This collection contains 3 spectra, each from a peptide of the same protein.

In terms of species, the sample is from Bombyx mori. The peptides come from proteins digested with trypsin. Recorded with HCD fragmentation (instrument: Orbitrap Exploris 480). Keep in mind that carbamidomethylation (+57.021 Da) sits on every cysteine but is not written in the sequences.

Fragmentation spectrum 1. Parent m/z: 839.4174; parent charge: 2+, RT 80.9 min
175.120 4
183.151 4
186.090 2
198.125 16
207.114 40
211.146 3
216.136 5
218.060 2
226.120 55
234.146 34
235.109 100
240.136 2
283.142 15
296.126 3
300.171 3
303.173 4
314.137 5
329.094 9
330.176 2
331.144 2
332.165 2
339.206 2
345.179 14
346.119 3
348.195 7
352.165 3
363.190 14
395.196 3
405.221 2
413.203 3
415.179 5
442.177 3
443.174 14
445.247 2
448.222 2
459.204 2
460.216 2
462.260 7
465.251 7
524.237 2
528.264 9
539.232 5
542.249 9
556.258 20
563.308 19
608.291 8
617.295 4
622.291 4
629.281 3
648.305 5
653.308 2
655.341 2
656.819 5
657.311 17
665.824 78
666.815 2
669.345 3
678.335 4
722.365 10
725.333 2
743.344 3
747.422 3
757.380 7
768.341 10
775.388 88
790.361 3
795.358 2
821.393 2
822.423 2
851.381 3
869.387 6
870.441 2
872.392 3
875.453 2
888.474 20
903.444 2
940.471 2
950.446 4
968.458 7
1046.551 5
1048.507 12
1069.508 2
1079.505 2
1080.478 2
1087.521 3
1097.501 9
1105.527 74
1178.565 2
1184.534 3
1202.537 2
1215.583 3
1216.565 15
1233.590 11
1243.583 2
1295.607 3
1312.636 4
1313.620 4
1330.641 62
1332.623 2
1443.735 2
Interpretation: YALPQGCLPDTVESK (almost certain)
Marked peaks: 183.151 internal-LP-CO | 186.090 internal-QG | 198.125 internal-PQ-CO | 207.114 a(2)+ | 211.146 internal-LP | 216.136 y(2)-H2O+ | 218.060 internal-GC | 226.120 internal-PQ | 234.146 y(2)+ | 235.109 b(2)+ | 283.142 internal-PQG | 296.126 internal-PDT-H2O | 314.137 internal-PDT | 331.144 internal-GCL | 339.206 internal-LPQ | 345.179 y(3)-H2O+ | 346.119 internal-QGC | 348.195 b(3)+ | 363.190 y(3)+ | 413.203 internal-PDTV | 443.174 internal-PQGC | 445.247 b(4)+ | 459.204 internal-QGCL | 462.260 y(4)+ | 542.249 internal-PDTVE | 556.258 internal-PQGCL | 563.308 y(5)+ | 608.291 y(11)-H2O++ | 617.295 y(11)++ | 629.281 internal-PDTVES | 653.308 internal-PQGCLP | 656.819 y(12)-H2O++ | 657.311 y(12)-NH3++ | 665.824 y(12)++ | 678.335 y(6)+ | 722.365 y(13)++ | 757.380 y(7)-H2O+ | 775.388 y(7)+ | 790.361 b(7)+ | 875.453 a(8)+ | 888.474 y(8)+ | 903.444 b(8)+ | 1048.507 y(9)+ | 1087.521 y(10)-H2O+ | 1105.527 y(10)+ | 1215.583 y(11)-H2O+ | 1216.565 b(11)+ | 1233.590 y(11)+ | 1312.636 y(12)-H2O+ | 1313.620 y(12)-NH3+ | 1330.641 y(12)+ | 1443.735 y(13)+

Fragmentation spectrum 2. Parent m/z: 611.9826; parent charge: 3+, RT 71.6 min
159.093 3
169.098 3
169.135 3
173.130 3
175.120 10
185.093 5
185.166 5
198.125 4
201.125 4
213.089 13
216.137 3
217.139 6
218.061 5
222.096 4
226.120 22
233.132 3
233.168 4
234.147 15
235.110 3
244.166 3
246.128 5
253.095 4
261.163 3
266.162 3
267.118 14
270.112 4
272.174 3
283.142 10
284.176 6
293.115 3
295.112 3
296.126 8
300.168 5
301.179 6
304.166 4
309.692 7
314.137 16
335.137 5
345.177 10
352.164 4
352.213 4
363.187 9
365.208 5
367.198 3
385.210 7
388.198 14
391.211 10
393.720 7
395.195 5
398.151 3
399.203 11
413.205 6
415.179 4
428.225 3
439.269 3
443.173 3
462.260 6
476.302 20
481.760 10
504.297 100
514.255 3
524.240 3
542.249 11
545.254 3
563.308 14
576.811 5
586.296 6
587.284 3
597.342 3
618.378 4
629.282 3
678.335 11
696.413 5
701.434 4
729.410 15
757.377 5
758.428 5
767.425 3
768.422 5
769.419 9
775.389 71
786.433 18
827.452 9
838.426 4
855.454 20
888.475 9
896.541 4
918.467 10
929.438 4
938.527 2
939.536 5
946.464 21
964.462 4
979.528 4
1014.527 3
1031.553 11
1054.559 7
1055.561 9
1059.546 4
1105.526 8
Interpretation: RYALPQGCLPDTVESK (almost certain)
Marked peaks: 173.130 internal-TV-CO | 185.093 internal-PD-CO | 198.125 internal-PQ-CO | 201.125 internal-TV | 213.089 internal-PD | 216.137 y(2)-H2O+ | 218.061 internal-GC | 226.120 internal-PQ | 234.147 y(2)+ | 235.110 internal-YA | 283.142 internal-PQG | 296.126 internal-PDT-H2O | 301.179 b(5)++ | 314.137 internal-PDT | 345.177 y(3)-H2O+ | 363.187 y(3)+ | 365.208 b(6)++ | 385.210 b(7)-NH3++ | 388.198 y(7)++ | 391.211 b(3)+ | 393.720 b(7)++ | 413.205 internal-PDTV | 443.173 internal-PQGC | 462.260 y(4)+ | 476.302 a(4)+ | 504.297 b(4)+ | 542.249 internal-PDTVE | 563.308 y(5)+ | 629.282 internal-PDTVES | 678.335 y(6)+ | 729.410 b(6)+ | 757.377 y(7)-H2O+ | 768.422 b(7)-H2O+ | 775.389 y(7)+ | 786.433 b(7)+ | 888.475 y(8)+ | 918.467 a(8)+ | 929.438 b(8)-NH3+ | 946.464 b(8)+ | 1031.553 a(9)+ | 1059.546 b(9)+ | 1105.526 y(10)+

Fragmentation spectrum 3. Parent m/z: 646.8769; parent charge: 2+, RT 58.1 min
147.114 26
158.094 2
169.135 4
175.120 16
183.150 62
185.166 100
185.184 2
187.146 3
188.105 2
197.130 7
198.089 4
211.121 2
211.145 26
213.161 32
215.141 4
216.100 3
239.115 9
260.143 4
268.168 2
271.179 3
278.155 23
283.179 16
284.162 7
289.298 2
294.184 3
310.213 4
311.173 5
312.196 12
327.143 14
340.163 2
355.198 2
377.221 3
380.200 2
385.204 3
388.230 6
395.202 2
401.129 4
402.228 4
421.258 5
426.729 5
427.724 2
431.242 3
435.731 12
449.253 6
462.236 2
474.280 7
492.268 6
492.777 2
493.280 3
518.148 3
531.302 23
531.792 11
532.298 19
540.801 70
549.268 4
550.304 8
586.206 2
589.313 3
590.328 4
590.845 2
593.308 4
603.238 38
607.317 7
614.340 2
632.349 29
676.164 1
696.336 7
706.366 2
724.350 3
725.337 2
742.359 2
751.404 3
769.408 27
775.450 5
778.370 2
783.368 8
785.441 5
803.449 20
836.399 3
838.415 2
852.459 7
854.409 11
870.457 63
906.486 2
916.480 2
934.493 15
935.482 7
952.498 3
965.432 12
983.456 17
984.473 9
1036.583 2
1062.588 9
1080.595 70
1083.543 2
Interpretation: IVPITHTGPVMK (almost certain)
Marked peaks: 147.114 y(1)+ | 169.135 internal-VP-CO | 183.150 internal-PI-CO | 185.166 a(2)+ | 187.146 internal-IT-CO | 197.130 internal-VP | 211.121 internal-TH-CO | 211.145 internal-PI | 213.161 b(2)+ | 215.141 internal-IT | 239.115 internal-TH | 260.143 y(2)-H2O+ | 278.155 y(2)+ | 294.184 internal-PIT-H2O | 310.213 b(3)+ | 312.196 internal-PIT | 340.163 internal-THT | 355.198 internal-TGPV | 377.221 y(3)+ | 385.204 y(7)++ | 426.729 y(8)-H2O++ | 435.731 y(8)++ | 449.253 internal-PITH | 474.280 y(4)+ | 531.302 y(5)+ | 531.792 y(10)-H2O++ | 540.801 y(10)++ | 550.304 internal-PITHT | 614.340 y(6)-H2O+ | 632.349 y(6)+ | 751.404 y(7)-H2O+ | 769.408 y(7)+ | 870.457 y(8)+ | 1062.588 y(10)-H2O+ | 1080.595 y(10)+

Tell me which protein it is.
SHSP domain-containing protein (101736652, A0A8R1WFA8).

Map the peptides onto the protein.
RYALPQGCLPDTVESK (148-163), YALPQGCLPDTVESK (149-163), IVPITHTGPVMK (187-198).

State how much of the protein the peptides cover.
Together they cover 28 out of 210 residues (13%).